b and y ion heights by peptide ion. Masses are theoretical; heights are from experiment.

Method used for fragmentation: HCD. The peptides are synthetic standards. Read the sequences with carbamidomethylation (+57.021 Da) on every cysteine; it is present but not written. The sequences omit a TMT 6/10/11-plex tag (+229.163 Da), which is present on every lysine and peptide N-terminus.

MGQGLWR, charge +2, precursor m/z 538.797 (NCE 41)
175.12  999 y1, 361.21  190 b1, 418.23  120 b2, 474.28  20 y3
531.30  70 y4, 546.29  240 b3, 603.31  789 b4, 659.36  30 y5
716.38  539 y6

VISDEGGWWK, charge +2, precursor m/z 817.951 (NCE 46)
329.24  999 b1, 376.28  420 y1, 442.32  260 b2, 529.35  90 b3
562.36  240 y2, 644.38  320 b4, 748.43  30 y3, 773.42  70 b5
805.46  20 y4, 830.45  90 b6, 862.48  40 y5, 887.47  110 b7
991.52  20 y6, 1073.55  10 b8, 1193.58  10 y8

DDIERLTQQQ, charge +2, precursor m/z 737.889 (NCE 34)
147.08  290 y1, 275.14  129 y2, 345.20  451 b1, 403.19  32 y3
429.73  290 b5^2, 460.22  999 b2, 486.27  64 b6^2, 536.80  97 b7^2
573.31  322 b3, 600.82  226 b8^2, 664.85  419 b9^2, 702.35  258 b4
773.43  161 y6, 902.47  64 y7, 1015.55  290 y8, 1130.58  193 y9
1200.64  32 b8

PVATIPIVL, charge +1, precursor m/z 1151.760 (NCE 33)
231.17  10 y2, 426.29  170 b2, 441.31  30 y4, 497.33  260 b3
598.38  999 b4, 711.46  759 b5, 808.51  30 b6, 921.60  90 b7
1020.67  50 b8

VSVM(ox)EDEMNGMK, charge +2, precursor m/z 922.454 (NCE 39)
329.24  999 b1, 376.28  839 y1, 416.27  949 b2, 507.32  210 y2
515.34  480 b3, 564.34  480 y3, 662.37  70 b4, 678.38  400 y4
809.42  320 y5, 906.44  90 b6, 938.46  380 y6, 1035.49  60 b7
1053.49  180 y7, 1182.53  120 y8, 1329.57  30 y9

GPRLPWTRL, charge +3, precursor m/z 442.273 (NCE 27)
132.10  80 y1, 270.68  999 b3^2, 287.19  110 b1, 288.20  30 y2
327.22  270 b4^2, 336.70  589 y5^2, 375.74  20 b5^2, 384.24  20 b2
389.25  160 y3, 393.24  50 y6^2, 468.78  230 b6^2, 519.31  180 b7^2
519.81  100 y8^2, 575.33  170 y4, 672.38  460 y5, 785.47  120 y6

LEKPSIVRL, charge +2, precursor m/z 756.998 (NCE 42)
288.20  140 y2, 343.25  999 b1, 387.27  180 y3, 472.30  799 b2
500.36  100 y4, 507.32  579 b5^2, 521.35  240 y7^2, 563.87  589 b6^2
585.87  110 y8^2, 587.39  60 y5, 613.40  529 b7^2, 684.44  669 y6
691.45  390 b8^2, 829.55  280 b3, 1013.64  140 b5, 1041.70  400 y7
1126.72  120 b6, 1170.74  380 y8

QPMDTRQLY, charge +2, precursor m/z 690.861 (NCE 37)
182.08  60 y1, 295.17  10 y2, 358.23  639 b1, 455.28  30 b2
479.75  100 b6^2, 543.78  40 b7^2, 579.32  40 y4, 586.32  170 b3
600.32  40 b8^2, 680.37  999 y5, 701.35  599 b4, 795.40  50 y6
802.40  60 b5, 926.44  40 y7, 958.50  20 b6, 1023.49  529 y8

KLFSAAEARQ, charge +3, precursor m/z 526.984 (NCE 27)
147.08  60 y1, 294.22  90 b1^2, 350.76  120 b2^2, 374.21  509 y3
424.29  220 b3^2, 467.81  90 b4^2, 503.33  100 b5^2, 538.85  140 b6^2
574.29  40 y5, 603.37  999 b7^2, 638.89  110 b8^2, 645.33  30 y6
716.94  20 b9^2, 732.36  120 y7, 879.43  50 y8, 992.52  30 y9